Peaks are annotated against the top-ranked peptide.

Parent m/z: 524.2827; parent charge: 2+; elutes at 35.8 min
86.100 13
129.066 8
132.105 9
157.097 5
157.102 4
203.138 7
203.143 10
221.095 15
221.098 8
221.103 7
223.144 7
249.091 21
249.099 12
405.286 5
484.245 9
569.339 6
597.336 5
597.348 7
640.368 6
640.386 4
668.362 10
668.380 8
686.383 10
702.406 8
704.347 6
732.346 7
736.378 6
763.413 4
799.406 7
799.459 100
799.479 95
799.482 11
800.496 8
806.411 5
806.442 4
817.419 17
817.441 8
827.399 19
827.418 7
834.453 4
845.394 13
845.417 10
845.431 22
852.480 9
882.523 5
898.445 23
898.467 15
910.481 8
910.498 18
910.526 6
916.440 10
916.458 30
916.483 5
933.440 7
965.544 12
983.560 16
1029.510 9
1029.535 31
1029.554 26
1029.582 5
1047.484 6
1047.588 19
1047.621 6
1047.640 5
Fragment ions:
y7 799.459
b8 916.458
b8-H2O 898.445
b2 249.091
b7-H2O 827.399
a7 817.419
a2 221.095
b7 845.417
y6 702.406
b6 732.346
y2 203.138
internal PTREL 597.336
Peptide matches:
- M(ox)TPTRELAL (0.99)
PTMs: oxidation on M1
Chemical formula: C44H78N12O15S
Error: +7.5 ppm
Bonds covered: 5 of 8
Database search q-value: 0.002
Taxon: Homo sapiens
Precursor neutral mass: 1046.551 Da
Order not shown by the fragments: M1-T2, T4-E6

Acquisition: The sample under study is from Homo sapiens. Sample details: strain: LCL 721.220; material: B-lymphoblast cell line; genotype: HLA-B*44:05 with tapasin; extract: MHC class I immunoaffinity purified peptides, acid eluted; fraction: 6. Enzyme field: none; sample not digested. MS used: TripleTOF 5600.